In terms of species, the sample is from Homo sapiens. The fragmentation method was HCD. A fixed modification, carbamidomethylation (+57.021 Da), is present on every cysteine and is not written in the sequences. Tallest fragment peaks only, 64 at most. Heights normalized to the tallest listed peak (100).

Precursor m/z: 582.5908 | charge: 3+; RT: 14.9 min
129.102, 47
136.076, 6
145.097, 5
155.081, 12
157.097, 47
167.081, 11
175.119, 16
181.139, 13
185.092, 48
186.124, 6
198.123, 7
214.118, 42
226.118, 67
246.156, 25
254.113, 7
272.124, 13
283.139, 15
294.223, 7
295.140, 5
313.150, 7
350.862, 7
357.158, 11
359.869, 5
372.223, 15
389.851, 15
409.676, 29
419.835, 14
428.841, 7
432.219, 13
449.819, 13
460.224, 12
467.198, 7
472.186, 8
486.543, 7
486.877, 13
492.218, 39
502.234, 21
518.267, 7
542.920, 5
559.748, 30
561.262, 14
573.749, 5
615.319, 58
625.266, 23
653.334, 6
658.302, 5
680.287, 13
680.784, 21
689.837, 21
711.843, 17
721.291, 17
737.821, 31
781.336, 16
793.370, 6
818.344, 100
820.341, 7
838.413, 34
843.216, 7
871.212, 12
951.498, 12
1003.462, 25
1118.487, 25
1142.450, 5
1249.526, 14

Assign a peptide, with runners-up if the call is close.
* SPSPQMN(+0.98)GKPCEGEAR: confident

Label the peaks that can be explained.
157.097 = a2, 167.081 = b2-H2O, 175.119 = y1, 185.092 = b2, 186.124 = int. GK, 198.123 = int. PQ-CO, 226.118 = int. PQ, 246.156 = y2, 254.113 = b3-H2O, 272.124 = b3, 295.140 = int. SPQ-H2O, 313.150 = int. SPQ, 357.158 = int. PQM, 409.676 = y7^2+, 432.219 = y4, 472.186 = int. PQMN(+0.98), 492.218 = y13^3+, 502.234 = y9^2+, 559.748 = y10^2+, 561.262 = y5, 625.266 = y11^2+, 680.287 = y12-H2O^2+, 680.784 = y12-NH3^2+, 721.291 = y6, 737.821 = y13^2+, 781.336 = y14^2+, 818.344 = y7, 1003.462 = y9, 1118.487 = y10, 1249.526 = y11